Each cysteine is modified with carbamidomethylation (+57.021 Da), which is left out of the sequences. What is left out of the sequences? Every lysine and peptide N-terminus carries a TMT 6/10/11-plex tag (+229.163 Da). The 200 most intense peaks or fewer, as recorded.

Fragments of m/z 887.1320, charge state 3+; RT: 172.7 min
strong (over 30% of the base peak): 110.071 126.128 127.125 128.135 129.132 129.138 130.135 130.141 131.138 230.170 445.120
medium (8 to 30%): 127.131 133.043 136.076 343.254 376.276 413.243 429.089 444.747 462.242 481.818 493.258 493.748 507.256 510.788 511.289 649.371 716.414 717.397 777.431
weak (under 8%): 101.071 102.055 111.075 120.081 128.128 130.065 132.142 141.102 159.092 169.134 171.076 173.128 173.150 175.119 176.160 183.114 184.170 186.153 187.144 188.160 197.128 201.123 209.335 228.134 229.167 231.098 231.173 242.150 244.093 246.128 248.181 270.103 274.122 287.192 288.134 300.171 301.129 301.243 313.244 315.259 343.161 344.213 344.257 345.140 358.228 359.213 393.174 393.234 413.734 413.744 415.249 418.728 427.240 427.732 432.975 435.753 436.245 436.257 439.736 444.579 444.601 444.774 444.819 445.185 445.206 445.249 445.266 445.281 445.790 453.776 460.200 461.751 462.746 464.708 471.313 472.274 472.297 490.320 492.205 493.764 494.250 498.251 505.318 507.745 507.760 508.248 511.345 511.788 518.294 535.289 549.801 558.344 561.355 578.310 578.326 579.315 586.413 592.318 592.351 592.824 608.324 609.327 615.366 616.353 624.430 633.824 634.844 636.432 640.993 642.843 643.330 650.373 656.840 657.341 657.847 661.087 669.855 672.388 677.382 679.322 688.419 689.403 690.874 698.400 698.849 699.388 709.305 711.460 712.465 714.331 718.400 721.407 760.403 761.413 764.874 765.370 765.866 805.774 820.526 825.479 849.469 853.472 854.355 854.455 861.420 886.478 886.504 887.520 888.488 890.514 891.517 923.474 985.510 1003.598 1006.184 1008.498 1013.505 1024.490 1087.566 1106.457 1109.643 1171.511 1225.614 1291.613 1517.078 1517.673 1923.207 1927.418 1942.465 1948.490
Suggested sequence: LQSGTHCLWTDQLLQGSEK
Confidence in the match: near certain
Modifications: only the fixed ones
Molecular formula: C110[13C]8H189N29[15N]2O36S
Monoisotopic mass: 2658.3841 Da
Backbone bonds with an ion: 16 of 18
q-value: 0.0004
Source protein: Metalloproteinase inhibitor 1 (TIMP1, P01033)
Order taken from the database: L8-W9, T10-D11
Fragment ions: 101.071 imm Q | 102.055 imm E | 110.071 imm H | 111.075 imm H isotope | 126.128 reporter | 127.125 reporter | 127.131 reporter | 128.128 reporter | 128.135 reporter | 129.132 reporter | 129.138 reporter | 130.135 reporter | 130.141 reporter | 131.138 reporter | 132.142 reporter isotope | 133.043 imm C(cam) | 159.092 imm W | 230.170 whole tag | 231.173 whole tag isotope | 315.259 a1 | 343.254 b1 | 344.257 b1 isotope | 345.140 internal TDQ | 376.276 y1 | 418.728 b6-NH3²⁺ | 427.240 b6²⁺ | 460.200 internal CLW | 471.313 b2 | 498.251 b7-H2O²⁺ | 505.318 y2 | 507.256 b7²⁺ | 507.760 b7²⁺ isotope | 558.344 b3 | 592.351 y3 | 615.366 b4 | 649.371 y4 | 650.373 y4 isotope | 656.840 b9²⁺ | 657.341 b9²⁺ isotope | 657.847 b9²⁺ 2nd isotope | 688.419 a5 | 698.400 b5-H2O | 698.849 b10-NH3²⁺ | 699.388 b5-NH3 | 716.414 b5 | 760.403 y5-NH3 | 761.413 y5-NH3 isotope | 764.874 b11²⁺ | 765.370 b11²⁺ isotope | 765.866 b11²⁺ 2nd isotope | 777.431 y5 | 825.479 a6 | 853.472 b6 | 890.514 y6 | 891.517 y6 isotope | 985.510 a7 | 1003.598 y7 | 1013.505 b7

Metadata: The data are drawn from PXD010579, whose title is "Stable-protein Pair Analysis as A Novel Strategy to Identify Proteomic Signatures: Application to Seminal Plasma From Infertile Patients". Origin (species): Homo sapiens. Sample details: material: seminal plasma. Digest: trypsin. The measurements used LTQ Orbitrap Velos as the mass spectrometer and HCD for fragmentation.